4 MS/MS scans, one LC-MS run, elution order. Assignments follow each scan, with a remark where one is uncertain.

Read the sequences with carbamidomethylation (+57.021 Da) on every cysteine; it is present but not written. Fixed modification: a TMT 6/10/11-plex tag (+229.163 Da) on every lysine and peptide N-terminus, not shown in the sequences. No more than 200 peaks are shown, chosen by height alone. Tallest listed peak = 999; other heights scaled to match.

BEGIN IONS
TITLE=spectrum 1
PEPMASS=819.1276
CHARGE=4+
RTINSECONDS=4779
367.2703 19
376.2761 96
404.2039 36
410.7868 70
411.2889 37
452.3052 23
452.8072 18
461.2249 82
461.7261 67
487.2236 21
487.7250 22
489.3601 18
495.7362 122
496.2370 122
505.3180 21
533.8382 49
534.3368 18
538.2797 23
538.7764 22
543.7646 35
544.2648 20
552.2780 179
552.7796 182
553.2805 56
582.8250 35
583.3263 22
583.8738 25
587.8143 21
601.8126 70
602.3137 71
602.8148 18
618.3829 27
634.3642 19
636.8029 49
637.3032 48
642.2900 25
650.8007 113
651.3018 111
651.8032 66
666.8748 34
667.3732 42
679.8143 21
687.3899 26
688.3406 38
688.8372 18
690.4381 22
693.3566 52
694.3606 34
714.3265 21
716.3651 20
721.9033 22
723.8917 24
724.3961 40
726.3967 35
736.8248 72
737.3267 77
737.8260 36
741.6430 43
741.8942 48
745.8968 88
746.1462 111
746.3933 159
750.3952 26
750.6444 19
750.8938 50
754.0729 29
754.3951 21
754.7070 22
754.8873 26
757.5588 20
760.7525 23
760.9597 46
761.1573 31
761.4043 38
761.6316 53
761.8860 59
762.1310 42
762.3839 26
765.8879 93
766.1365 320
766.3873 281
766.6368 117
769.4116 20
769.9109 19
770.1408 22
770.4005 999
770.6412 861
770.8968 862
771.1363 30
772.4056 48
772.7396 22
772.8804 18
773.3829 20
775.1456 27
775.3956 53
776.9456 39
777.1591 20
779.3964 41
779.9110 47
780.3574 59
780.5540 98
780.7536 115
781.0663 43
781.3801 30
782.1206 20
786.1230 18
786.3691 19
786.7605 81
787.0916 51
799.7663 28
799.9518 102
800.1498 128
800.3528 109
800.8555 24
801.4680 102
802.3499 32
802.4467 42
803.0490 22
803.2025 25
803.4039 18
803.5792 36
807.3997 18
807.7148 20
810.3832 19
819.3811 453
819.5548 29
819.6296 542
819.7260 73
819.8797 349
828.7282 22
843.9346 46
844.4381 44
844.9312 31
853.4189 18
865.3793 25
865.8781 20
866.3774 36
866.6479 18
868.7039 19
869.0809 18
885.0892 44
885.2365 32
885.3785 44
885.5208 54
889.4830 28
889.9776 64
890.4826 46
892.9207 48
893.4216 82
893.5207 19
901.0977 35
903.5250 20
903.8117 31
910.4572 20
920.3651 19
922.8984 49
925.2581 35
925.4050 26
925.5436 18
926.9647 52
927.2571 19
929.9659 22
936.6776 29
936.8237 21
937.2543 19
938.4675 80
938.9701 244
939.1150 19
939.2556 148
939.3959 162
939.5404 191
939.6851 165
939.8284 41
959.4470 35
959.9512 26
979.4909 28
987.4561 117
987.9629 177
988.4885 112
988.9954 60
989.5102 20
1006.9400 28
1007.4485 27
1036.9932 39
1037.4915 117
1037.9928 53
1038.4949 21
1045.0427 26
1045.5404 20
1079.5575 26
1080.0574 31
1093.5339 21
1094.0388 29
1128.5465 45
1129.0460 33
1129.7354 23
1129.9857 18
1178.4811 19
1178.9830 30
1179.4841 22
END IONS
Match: YYHNNS[Phospho]IVGDQENS[Phospho]VYT[Phospho]SKK
Estimated confidence: 70%
Alternatives: YYHNNS[Phospho]IVGDQENS[Phospho]VYTS[Phospho]KK [10%]; YYHNNS[Phospho]IVGDQENS[Phospho]VY[Phospho]TSKK [5%]
Observed mass: 3272.481 Da
Fragment assignments, assuming the first:
m/z 376.2761: y1+
m/z 367.2703: y2++
m/z 410.7868: y3++
m/z 582.8250: y5++
m/z 772.8804: y8++
m/z 987.4561: y12++
m/z 1036.9932: y13++
m/z 1093.5339: y14++
m/z 693.3566: b3+
m/z 807.3997: b4+
m/z 404.2039: b4++
m/z 461.2249: b5++
m/z 650.8007: b8++
m/z 736.8248: b10++
m/z 865.3793: b12++
m/z 452.3052: y4-H3PO4++
m/z 533.8382: y5-H3PO4++
m/z 666.8748: y7-H3PO4++
m/z 723.8917: y8-H3PO4++
m/z 892.9207: y10-NH3++
m/z 938.4675: y12-H3PO4++
m/z 495.7362: b6-H3PO4++
m/z 552.2780: b7-H3PO4++
m/z 601.8126: b8-H3PO4++
m/z 642.2900: b8-NH3++
m/z 1178.4811: b17-H3PO4++
m/z 411.2889: y3++ 13C
m/z 452.8072: y4-H3PO4++ 13C
m/z 461.7261: b5++ 13C
m/z 496.2370: b6-H3PO4++ 13C
m/z 534.3368: y5-H3PO4++ 13C
m/z 552.7796: b7-H3PO4++ 13C
m/z 553.2805: b7-H3PO4++ 13C2
m/z 583.3263: y5++ 13C
m/z 602.3137: b8-H3PO4++ 13C
m/z 602.8148: b8-H3PO4++ 13C2
m/z 651.3018: b8++ 13C
m/z 651.8032: b8++ 13C2
m/z 667.3732: y7-H3PO4++ 13C
m/z 694.3606: b3+ 13C
m/z 724.3961: y8-H3PO4++ 13C
m/z 737.3267: b10++ 13C
m/z 737.8260: b10++ 13C2
m/z 773.3829: y8++ 13C
m/z 865.8781: b12++ 13C
m/z 866.3774: b12++ 13C2
m/z 893.4216: y10-NH3++ 13C
m/z 987.9629: y12++ 13C
m/z 1094.0388: y14++ 13C
m/z 1178.9830: b17-H3PO4++ 13C
m/z 1179.4841: b17-H3PO4++ 13C2

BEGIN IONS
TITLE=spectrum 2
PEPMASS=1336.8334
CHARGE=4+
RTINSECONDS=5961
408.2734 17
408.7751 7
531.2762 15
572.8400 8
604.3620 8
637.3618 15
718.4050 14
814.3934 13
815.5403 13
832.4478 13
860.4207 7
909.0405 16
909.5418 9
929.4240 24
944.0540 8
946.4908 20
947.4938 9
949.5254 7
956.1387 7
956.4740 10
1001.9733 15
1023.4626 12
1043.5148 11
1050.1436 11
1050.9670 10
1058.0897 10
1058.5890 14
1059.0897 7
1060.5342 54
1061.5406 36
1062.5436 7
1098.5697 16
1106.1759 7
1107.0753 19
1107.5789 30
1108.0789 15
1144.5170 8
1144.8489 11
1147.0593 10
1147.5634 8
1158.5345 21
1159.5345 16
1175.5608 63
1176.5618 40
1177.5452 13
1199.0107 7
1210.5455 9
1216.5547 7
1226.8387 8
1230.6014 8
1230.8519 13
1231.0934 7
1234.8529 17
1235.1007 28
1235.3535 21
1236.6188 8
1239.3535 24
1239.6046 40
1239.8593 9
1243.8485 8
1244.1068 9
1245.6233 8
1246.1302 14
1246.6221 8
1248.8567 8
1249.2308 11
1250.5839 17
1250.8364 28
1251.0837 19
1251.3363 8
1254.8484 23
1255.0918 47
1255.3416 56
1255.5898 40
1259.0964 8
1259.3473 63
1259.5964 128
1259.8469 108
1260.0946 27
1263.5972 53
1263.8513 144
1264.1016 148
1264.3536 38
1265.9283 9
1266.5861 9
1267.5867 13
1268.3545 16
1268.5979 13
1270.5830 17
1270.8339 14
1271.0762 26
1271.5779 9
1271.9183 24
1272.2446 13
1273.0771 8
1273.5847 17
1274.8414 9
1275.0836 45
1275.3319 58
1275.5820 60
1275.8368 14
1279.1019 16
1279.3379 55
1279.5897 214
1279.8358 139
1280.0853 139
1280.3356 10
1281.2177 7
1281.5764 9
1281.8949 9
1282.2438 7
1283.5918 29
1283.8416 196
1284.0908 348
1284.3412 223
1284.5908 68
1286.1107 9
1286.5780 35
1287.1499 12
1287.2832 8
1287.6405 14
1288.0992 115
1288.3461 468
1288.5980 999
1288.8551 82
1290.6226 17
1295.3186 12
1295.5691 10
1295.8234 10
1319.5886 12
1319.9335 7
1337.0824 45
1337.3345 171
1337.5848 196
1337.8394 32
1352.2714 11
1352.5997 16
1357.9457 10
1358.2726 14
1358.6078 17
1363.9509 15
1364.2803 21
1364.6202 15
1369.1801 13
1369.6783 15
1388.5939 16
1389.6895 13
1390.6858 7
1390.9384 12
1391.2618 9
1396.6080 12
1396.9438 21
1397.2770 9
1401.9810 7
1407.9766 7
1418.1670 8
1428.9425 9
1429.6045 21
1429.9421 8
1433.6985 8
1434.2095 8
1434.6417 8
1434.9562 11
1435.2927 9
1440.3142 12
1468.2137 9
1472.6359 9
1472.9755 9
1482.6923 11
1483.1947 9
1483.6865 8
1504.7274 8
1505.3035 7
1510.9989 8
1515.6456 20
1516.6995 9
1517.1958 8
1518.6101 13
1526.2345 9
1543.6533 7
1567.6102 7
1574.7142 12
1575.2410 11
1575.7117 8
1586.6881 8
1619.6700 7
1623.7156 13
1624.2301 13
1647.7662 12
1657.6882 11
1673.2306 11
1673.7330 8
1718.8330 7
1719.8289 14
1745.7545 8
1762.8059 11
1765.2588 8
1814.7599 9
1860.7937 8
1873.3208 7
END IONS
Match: KLDNTNESVKS[Phospho]NDNYT[Phospho]YES[Phospho]DVS[Phospho]DTNNTIDNNNNNNK
Estimated confidence: 45%
Alternatives: KLDNTNESVKS[Phospho]NDNYT[Phospho]YES[Phospho]DVSDT[Phospho]NNTIDNNNNNNK [20%]
Observed mass: 5343.304 Da
Fragment assignments, assuming the first:
m/z 604.3620: y3+
m/z 718.4050: y4+
m/z 832.4478: y5+
m/z 946.4908: y6+
m/z 1060.5342: y7+
m/z 1175.5608: y8+
m/z 1389.6895: y10+
m/z 1718.8330: y13+
m/z 815.5403: b3+
m/z 408.2734: b3++
m/z 572.8400: b6++
m/z 637.3618: b7++
m/z 909.0405: b10++
m/z 1107.0753: b13++
m/z 1245.6233: b15++
m/z 1428.9425: b29+++
m/z 1043.5148: y7-NH3+
m/z 1158.5345: y8-NH3+
m/z 1058.0897: b13-H3PO4++
m/z 1098.5697: b13-NH3++
m/z 1236.6188: b15-H2O++
m/z 1287.1499: b16-H3PO4++
m/z 1516.6995: b19-H3PO4++
m/z 408.7751: b3++ 13C
m/z 909.5418: b10++ 13C
m/z 947.4938: y6+ 13C
m/z 1058.5890: b13-H3PO4++ 13C
m/z 1059.0897: b13-H3PO4++ 13C2
m/z 1061.5406: y7+ 13C
m/z 1062.5436: y7+ 13C2
m/z 1107.5789: b13++ 13C
m/z 1108.0789: b13++ 13C2
m/z 1159.5345: y8-NH3+ 13C
m/z 1176.5618: y8+ 13C
m/z 1246.1302: b15++ 13C
m/z 1246.6221: b15++ 13C2
m/z 1287.6405: b16-H3PO4++ 13C
m/z 1390.6858: y10+ 13C
m/z 1517.1958: b19-H3PO4++ 13C
m/z 1719.8289: y13+ 13C

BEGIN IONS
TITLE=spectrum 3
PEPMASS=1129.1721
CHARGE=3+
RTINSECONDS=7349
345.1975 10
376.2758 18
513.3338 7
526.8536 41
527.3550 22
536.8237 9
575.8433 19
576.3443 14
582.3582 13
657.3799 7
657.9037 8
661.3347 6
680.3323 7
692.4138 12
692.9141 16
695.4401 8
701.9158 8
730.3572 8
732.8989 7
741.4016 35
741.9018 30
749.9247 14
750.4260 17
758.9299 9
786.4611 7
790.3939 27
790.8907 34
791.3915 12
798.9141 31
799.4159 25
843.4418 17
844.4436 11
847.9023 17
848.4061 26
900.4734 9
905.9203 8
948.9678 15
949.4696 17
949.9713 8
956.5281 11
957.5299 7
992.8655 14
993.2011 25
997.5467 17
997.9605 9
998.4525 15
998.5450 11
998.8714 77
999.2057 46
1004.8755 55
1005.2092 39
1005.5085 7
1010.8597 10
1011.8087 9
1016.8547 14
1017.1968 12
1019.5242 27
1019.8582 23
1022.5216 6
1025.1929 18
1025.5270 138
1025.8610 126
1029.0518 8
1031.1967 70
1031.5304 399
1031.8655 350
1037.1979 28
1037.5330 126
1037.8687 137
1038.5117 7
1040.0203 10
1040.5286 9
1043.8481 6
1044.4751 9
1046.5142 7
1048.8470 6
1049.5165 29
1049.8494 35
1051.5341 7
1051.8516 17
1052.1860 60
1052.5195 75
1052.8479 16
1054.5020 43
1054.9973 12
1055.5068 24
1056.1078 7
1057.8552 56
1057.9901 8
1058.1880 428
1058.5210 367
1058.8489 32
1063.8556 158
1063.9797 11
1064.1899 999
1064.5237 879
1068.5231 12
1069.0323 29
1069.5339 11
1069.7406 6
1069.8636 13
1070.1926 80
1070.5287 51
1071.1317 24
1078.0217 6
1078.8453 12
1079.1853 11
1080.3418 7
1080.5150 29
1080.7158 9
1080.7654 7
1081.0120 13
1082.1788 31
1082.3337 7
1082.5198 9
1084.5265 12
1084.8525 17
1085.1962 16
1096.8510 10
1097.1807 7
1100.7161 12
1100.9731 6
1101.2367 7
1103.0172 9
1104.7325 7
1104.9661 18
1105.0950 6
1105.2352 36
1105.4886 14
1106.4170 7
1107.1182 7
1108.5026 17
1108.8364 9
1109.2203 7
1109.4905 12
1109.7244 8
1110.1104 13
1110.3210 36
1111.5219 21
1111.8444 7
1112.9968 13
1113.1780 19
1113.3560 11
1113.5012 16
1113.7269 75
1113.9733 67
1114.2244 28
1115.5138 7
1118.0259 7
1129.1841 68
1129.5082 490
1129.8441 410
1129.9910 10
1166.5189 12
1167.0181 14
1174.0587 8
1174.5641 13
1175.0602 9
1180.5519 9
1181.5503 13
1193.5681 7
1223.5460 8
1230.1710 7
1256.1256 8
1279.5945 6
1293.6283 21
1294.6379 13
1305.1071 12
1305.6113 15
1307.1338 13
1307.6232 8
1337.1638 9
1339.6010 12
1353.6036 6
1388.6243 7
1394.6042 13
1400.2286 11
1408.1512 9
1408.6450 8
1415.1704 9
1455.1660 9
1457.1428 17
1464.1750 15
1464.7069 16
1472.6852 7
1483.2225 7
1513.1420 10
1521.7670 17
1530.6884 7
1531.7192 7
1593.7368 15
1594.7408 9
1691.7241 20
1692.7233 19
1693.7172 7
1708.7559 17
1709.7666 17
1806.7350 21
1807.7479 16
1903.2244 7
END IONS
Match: DQSTS[Phospho]IIGS[Phospho]LGQDDS[Phospho]FDKIS[Phospho]HK
Estimated confidence: 35%
Alternatives: DQS[Phospho]TSIIGS[Phospho]LGQDDS[Phospho]FDKIS[Phospho]HK [35%]; DQST[Phospho]SIIGS[Phospho]LGQDDS[Phospho]FDKIS[Phospho]HK [20%]
Observed mass: 3384.494 Da
Fragment assignments, assuming the first:
m/z 376.2758: y1+
m/z 513.3338: y2+
m/z 680.3323: y3+
m/z 575.8433: y5++
m/z 790.3939: y8++
m/z 847.9023: y9++
m/z 997.9605: y12++
m/z 1166.5189: y15++
m/z 1279.5945: y17++
m/z 1457.1428: y20++
m/z 345.1975: b1+
m/z 661.3347: b4+
m/z 1054.5020: b7+
m/z 1111.5219: b8+
m/z 1691.7241: b13+
m/z 1806.7350: b14+
m/z 1353.6036: b19++
m/z 582.3582: y3-H3PO4+
m/z 695.4401: y4-H3PO4+
m/z 526.8536: y5-H3PO4++
m/z 657.9037: y7-H3PO4++
m/z 741.4016: y8-H3PO4++
m/z 798.9141: y9-H3PO4++
m/z 948.9678: y12-H3PO4++
m/z 1005.5085: y13-H3PO4++
m/z 1174.0587: y16-H3PO4++
m/z 1408.1512: y20-H3PO4++
m/z 730.3572: b5-H3PO4+
m/z 843.4418: b6-H3PO4+
m/z 956.5281: b7-H3PO4+
m/z 1180.5519: b9-H3PO4+
m/z 1293.6283: b10-H3PO4+
m/z 1593.7368: b13-H3PO4+
m/z 1708.7559: b14-H3PO4+
m/z 527.3550: y5-H3PO4++ 13C
m/z 576.3443: y5++ 13C
m/z 741.9018: y8-H3PO4++ 13C
m/z 790.8907: y8++ 13C
m/z 791.3915: y8++ 13C2
m/z 799.4159: y9-H3PO4++ 13C
m/z 844.4436: b6-H3PO4+ 13C
m/z 848.4061: y9++ 13C
m/z 949.4696: y12-H3PO4++ 13C
m/z 949.9713: y12-H3PO4++ 13C2
m/z 957.5299: b7-H3PO4+ 13C
m/z 1055.5068: b7+ 13C
m/z 1167.0181: y15++ 13C
m/z 1174.5641: y16-H3PO4++ 13C
m/z 1175.0602: y16-H3PO4++ 13C2
m/z 1294.6379: b10-H3PO4+ 13C
m/z 1408.6450: y20-H3PO4++ 13C
m/z 1594.7408: b13-H3PO4+ 13C
m/z 1692.7233: b13+ 13C
m/z 1693.7172: b13+ 13C2
m/z 1709.7666: b14-H3PO4+ 13C
m/z 1807.7479: b14+ 13C

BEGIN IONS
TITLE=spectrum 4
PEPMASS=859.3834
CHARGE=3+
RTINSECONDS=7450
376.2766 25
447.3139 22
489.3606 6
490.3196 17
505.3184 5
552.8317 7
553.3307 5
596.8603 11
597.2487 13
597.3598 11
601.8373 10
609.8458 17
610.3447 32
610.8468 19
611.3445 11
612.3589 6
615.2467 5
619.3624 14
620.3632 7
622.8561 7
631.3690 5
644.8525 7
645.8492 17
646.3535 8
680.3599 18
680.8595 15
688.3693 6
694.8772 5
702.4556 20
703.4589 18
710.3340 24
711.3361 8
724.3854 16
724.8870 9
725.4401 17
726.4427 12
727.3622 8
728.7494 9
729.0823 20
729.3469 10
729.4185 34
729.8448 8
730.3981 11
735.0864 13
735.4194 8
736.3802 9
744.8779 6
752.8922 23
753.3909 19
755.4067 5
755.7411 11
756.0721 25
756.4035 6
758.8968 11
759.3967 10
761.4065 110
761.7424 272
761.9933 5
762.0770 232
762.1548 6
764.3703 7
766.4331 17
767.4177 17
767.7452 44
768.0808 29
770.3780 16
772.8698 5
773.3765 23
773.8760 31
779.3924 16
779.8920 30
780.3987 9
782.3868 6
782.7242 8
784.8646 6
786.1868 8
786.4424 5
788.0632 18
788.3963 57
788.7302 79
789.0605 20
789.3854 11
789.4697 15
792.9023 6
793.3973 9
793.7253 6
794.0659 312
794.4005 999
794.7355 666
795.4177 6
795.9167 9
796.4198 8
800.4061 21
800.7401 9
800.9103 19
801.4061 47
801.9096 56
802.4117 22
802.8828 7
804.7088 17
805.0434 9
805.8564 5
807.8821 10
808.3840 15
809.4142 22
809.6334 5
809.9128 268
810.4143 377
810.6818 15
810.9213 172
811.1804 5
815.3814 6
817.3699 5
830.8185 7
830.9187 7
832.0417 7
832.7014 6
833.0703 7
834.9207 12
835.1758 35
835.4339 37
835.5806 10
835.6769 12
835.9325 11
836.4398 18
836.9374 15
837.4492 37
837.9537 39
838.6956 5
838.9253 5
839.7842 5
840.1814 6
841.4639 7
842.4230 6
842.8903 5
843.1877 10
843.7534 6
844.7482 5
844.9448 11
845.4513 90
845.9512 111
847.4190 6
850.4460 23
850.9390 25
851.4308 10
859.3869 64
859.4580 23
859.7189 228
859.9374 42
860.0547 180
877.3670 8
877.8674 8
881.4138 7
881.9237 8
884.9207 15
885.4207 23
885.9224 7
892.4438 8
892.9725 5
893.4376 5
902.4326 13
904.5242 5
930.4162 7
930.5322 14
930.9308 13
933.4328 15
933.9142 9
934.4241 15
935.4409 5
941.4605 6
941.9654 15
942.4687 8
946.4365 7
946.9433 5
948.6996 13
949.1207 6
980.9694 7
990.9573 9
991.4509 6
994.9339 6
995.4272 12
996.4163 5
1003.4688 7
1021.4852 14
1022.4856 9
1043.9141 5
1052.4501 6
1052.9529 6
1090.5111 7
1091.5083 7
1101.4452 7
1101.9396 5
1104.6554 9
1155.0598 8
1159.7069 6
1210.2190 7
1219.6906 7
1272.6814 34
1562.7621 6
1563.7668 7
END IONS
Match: S[Phospho]AEILS[Phospho]ES[Phospho]KS[Phospho]FENK
Estimated confidence: 85%
Observed mass: 2575.128 Da
Order not fixed by the main ion series: S1-E3, S6-E7
Fragment assignments:
m/z 376.2766: y1+
m/z 490.3196: y2+
m/z 619.3624: y3+
m/z 766.4331: y4+
m/z 933.4328: y5+
m/z 645.8492: y6++
m/z 729.3469: y7++
m/z 877.3670: y9++
m/z 933.9142: y10++
m/z 597.2487: b3+
m/z 710.3340: b4+
m/z 1043.9141: b12++
m/z 1272.6814: y6-H2O+
m/z 596.8603: y6-H3PO4++
m/z 680.3599: y7-H3PO4++
m/z 744.8779: y8-H3PO4++
m/z 784.8646: y8-H2O++
m/z 884.9207: y10-H3PO4++
m/z 941.4605: y11-H3PO4++
m/z 612.3589: b4-H3PO4+
m/z 725.4401: b5-H3PO4+
m/z 892.4438: b6-H3PO4+
m/z 1021.4852: b7-H3PO4+
m/z 1101.4452: b7-H2O+
m/z 773.3765: b9-H3PO4++
m/z 930.4162: b11-H3PO4++
m/z 994.9339: b12-H3PO4++
m/z 859.3869: parent+++
m/z 597.3598: y6-H3PO4++ 13C
m/z 620.3632: y3+ 13C
m/z 646.3535: y6++ 13C
m/z 680.8595: y7-H3PO4++ 13C
m/z 711.3361: b4+ 13C
m/z 726.4427: b5-H3PO4+ 13C
m/z 729.8448: y7++ 13C
m/z 773.8760: b9-H3PO4++ 13C
m/z 877.8674: y9++ 13C
m/z 885.4207: y10-H3PO4++ 13C
m/z 885.9224: y10-H3PO4++ 13C2
m/z 934.4241: y10++ 13C
m/z 995.4272: b12-H3PO4++ 13C
m/z 1022.4856: b7-H3PO4+ 13C

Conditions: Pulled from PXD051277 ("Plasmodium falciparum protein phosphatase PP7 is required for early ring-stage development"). The material is from Plasmodium falciparum 3D7. Protein cleavage by trypsin. These are CID spectra acquired on Orbitrap Eclipse.